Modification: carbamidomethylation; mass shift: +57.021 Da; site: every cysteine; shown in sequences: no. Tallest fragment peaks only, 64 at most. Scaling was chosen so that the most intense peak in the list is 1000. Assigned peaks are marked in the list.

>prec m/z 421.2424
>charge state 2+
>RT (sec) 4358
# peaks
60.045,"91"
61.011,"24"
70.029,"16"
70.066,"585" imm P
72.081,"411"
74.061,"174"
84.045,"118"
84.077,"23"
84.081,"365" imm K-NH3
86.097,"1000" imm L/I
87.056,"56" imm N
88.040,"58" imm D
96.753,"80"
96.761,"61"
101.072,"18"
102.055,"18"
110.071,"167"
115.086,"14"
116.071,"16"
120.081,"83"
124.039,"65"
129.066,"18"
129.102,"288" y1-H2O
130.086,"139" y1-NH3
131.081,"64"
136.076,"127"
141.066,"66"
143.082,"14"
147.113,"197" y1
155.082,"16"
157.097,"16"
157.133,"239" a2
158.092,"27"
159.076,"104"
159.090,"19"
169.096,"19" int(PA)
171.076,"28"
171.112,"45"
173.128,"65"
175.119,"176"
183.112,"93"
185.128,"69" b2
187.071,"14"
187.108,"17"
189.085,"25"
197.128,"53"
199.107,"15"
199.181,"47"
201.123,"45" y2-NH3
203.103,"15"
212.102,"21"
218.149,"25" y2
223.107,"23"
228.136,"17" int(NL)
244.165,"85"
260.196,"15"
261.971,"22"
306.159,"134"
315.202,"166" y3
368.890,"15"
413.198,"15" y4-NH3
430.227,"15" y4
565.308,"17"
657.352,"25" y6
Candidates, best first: {"LANLDPAK": 0.98}
Mods: none
Molecular formula: C37H64N10O12
Theoretical neutral mass: 840.4705 Da
Precursor error: -0.3 ppm
Intensity explained: 55%
Bonds covered: 5 of 7
Protein: Glucose-6-phosphate isomerase (TRIADDRAFT_19465, B3RJ35)
Residues: 199-206
Measured neutral mass: 840.470 Da

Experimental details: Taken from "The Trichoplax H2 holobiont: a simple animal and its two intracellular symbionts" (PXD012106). The sample was taken from Trichoplax sp. H2. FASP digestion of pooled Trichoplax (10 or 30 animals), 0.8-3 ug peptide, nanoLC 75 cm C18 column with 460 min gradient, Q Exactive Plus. Experimental condition: material: whole animals. Proteins were digested with trypsin. The technique used to fragment the peptides was HCD.